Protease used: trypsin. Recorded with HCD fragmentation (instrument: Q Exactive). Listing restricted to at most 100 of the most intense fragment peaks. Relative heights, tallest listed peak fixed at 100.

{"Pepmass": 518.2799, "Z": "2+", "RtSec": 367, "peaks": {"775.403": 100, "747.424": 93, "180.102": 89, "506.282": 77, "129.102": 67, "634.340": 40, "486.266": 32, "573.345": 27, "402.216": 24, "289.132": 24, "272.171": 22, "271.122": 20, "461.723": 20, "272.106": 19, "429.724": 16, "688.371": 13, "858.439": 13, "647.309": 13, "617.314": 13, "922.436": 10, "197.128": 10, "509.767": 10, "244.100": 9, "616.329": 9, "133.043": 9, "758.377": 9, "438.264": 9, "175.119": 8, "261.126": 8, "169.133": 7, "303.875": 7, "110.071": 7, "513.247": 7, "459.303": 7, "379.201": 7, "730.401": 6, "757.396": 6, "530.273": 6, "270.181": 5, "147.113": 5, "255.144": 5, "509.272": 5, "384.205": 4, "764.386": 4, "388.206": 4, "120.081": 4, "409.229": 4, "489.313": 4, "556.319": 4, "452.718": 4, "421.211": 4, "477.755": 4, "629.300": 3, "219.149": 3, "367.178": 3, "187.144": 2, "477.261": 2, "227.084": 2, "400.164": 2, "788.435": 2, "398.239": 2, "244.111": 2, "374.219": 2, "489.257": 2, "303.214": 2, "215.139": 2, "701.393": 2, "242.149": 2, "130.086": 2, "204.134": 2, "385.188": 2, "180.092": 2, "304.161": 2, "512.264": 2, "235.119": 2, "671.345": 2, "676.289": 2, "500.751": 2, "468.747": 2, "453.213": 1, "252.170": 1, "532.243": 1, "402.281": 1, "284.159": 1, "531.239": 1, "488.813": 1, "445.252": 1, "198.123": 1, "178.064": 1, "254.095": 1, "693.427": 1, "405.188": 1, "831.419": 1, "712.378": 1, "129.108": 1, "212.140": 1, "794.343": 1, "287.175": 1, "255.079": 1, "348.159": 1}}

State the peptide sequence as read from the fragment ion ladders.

Precursor: m/z 518.2799; charge: 2+; neutral mass: 1034.545 Da.

y series, read from the C-terminus, starting from water plus a proton (19.018):
y1 175.119: +156.101 = R
y2 272.171: +97.052 = P
y3 409.229: +137.058 = H
y4 506.282: +97.053 = P
y5 634.340: +128.058 = Q
y6 747.424: +113.084 = L/I
Taking the last y ion from MH+ leaves 288.13 = perhaps C(+57.02) + K (order unknown)

b series, N-terminal end first, starting from the mass of a proton (1.007):
b2 289.132: +288.125 = perhaps C(+57.02) + K (order unknown)
b3 402.216: +113.084 = L/I
b4 530.273: +128.057 = Q
b6 764.386: +234.113 = perhaps A + Y, or F + S, or H + P (order unknown)
Remaining mass between the last b ion and MH+ - H2O: 253.16 = perhaps P + R (order unknown)

The steps fix [gap 288.125]LQPHPR, where a mass stands for residues that they leave open. Mass does not tell L from I, so L stands for either.

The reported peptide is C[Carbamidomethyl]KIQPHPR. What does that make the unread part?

288.125: C[Carbamidomethyl]K, 288.126 by calculation
The whole peptide comes to 1034.544 Da, against 1034.545 measured.

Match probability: 99%
Ions assigned: imm. H (110.071), a1 (133.043), y1 (175.119), internal PH (235.119), internal IQ (242.149), y2-NH3 (255.144), b2-H2O (271.122), b2-NH3 (272.106), y2 (272.171), b2 (289.132), y6++ (374.219), b3-H2O (384.205), b3-NH3 (385.188), b3 (402.216), y3 (409.229), y7++ (438.264), y4-NH3 (489.257), y4 (506.282), precursor-H2O++ (509.272), precursor-NH3++ (509.767), b4-H2O (512.264), b4-NH3 (513.247), b4 (530.273), y5-NH3 (617.314), y5 (634.340), y6-NH3 (730.401), y6 (747.424), b6 (764.386)